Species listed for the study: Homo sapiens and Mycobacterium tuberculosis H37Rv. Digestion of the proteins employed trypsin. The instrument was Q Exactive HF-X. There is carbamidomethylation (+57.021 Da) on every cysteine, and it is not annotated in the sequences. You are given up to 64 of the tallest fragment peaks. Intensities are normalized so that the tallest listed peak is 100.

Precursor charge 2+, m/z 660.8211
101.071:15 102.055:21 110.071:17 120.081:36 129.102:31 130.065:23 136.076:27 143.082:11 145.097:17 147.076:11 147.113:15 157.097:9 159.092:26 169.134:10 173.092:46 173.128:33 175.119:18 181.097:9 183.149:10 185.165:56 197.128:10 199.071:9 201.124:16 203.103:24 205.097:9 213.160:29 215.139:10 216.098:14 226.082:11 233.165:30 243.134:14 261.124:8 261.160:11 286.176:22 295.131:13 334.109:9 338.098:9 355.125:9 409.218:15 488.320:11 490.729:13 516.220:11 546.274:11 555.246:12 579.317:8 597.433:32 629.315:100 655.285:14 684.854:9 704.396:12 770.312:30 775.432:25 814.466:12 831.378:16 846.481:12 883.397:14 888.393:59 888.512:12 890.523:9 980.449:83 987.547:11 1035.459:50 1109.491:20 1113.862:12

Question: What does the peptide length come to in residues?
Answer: It has 12 residues.

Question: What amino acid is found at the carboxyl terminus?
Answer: Arginine, i.e. R.

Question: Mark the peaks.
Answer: 120.081: Imm-F, 145.097: a2, 159.092: Imm-W, 173.092: b2, 175.119: y1, 286.176: b3, 629.315: y5, 831.378: y7, 888.393: y8, 1035.459: y9

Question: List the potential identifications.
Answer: {"TALFGSDPNWGR": "very strong"}

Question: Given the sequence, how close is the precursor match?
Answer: Computed m/z 660.8202, giving +1.4 ppm error.

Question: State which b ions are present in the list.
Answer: b2 and b3.

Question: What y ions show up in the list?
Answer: y1, y5, y7, y8 and y9.

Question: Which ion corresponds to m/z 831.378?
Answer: m/z 831.378 is labelled y7, which refers to the last 7 residues (SDPNWGR), charge 1+.